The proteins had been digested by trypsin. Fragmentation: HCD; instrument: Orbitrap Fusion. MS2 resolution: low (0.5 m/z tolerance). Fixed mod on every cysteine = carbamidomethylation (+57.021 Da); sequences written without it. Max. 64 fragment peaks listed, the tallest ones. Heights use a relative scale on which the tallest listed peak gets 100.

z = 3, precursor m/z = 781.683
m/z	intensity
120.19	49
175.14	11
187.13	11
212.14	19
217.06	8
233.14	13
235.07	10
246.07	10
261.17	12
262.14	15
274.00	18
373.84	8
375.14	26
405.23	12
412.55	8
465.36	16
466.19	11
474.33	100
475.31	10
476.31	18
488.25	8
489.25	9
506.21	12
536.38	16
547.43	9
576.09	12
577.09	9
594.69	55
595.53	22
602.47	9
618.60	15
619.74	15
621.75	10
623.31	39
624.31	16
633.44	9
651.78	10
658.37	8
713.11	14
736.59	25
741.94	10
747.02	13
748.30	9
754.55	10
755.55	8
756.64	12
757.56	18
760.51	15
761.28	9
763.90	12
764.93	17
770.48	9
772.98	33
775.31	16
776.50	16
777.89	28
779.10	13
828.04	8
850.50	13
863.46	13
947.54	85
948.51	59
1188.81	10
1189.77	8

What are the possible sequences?
MNEMIEDIFSGEPNLSMTER, confident

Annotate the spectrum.
474.33 y8^2 | 947.54 y8 | 948.51 y8 M+1 | 120.19 imm. F | 623.31 y5 | 375.14 b3 | 736.59 y6 | 536.38 y4 | 624.31 y5 M+1 | 850.50 y7 | 863.46 b7 | 506.21 b4 | 405.23 y3 | 175.14 y1 | 246.07 b2 | 748.30 b6 | 488.25 b4-H2O

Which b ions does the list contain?
b2, b3, b4, b6 and b7.

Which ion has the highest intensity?
m/z 474.33 is y8^2: the last 8 residues (PNLSMTER), charge 2+.

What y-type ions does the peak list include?
y1, y3, y4, y5, y6, y7 and y8.